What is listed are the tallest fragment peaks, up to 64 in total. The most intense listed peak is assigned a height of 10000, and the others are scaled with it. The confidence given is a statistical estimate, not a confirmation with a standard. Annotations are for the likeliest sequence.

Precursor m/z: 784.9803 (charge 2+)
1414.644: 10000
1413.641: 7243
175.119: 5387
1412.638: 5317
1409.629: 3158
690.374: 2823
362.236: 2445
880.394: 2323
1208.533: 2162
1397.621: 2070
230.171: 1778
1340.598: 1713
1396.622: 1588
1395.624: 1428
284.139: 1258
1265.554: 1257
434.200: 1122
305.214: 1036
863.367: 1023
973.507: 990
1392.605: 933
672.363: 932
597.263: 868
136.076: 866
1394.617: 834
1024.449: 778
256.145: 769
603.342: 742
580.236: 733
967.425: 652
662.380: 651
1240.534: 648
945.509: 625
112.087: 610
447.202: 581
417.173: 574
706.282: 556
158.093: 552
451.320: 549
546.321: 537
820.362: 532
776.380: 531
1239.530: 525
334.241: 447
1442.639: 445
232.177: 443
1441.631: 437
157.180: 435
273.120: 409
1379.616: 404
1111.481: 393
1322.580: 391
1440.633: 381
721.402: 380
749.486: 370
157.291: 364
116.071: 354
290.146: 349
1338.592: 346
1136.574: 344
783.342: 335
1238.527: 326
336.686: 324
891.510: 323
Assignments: 305.214 [intact tag] | 451.320 [y1] | 721.402 [b4] | 749.486 [y4] | 891.510 [b6]
Putative IDs:
  (tmtpro)-ESVTVAQVK(tmtpro)	0.65
Probably mixed in: (tmtpro)-GPSGSPWYGSDR (2+, m/z 785.38): 175.119 [y1] | 290.146 [y2] | 434.200 [y4] | 546.321 [b3] | 597.263 [y5] | 603.342 [b4] | 690.374 [b5] | 783.342 [y6] | 880.394 [y7] | 967.425 [y8] | 973.507 [b7] | 1024.449 [y9] | 1111.481 [y10] | 1136.574 [b8] | 1208.533 [y11]

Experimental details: The biological source of the sample is Arabidopsis thaliana. Experimental condition: material: seedlings; medium: MS solid medium. The protease used was trypsin. Instrument and fragmentation method: Q Exactive HF, HCD.